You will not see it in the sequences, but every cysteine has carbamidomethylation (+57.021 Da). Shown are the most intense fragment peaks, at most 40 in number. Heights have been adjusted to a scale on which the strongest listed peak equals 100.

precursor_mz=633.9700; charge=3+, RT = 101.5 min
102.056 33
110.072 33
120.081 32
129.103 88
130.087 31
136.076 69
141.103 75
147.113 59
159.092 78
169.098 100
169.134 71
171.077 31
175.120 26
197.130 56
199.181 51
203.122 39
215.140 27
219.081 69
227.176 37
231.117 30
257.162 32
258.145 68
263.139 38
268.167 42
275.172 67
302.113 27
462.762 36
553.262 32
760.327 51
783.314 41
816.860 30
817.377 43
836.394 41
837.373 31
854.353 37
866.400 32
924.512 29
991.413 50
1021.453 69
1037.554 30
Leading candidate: APVIWDNIHAN(+0.98)DYDQK (very high)
Error: +4.4 ppm | Explained intensity: 61% | Protein match: Protein O-GlcNAcase (OGA, O60502) | Protein positions: 274-289 | Species: Homo sapiens
Identified fragments: 147.11 y1, 275.17 y2, 553.26 y4, 783.31 y6, 854.35 y7, 991.41 y8, 760.33 y12^2, 866.40 y14^2, 169.10 b2, 268.17 b3, 129.10 y1-H2O, 130.09 y1-NH3, 257.16 y2-H2O, 258.15 y2-NH3, 141.10 a2, 169.13 PV-CO internal, 197.13 PV internal, 302.11 WD internal, 110.07 immonium H, 136.08 immonium Y, 159.09 immonium W

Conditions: Organism(s): Homo sapiens. Recorded for this sample: material: cell line. Protein cleavage by trypsin. Precursors were fragmented using HCD.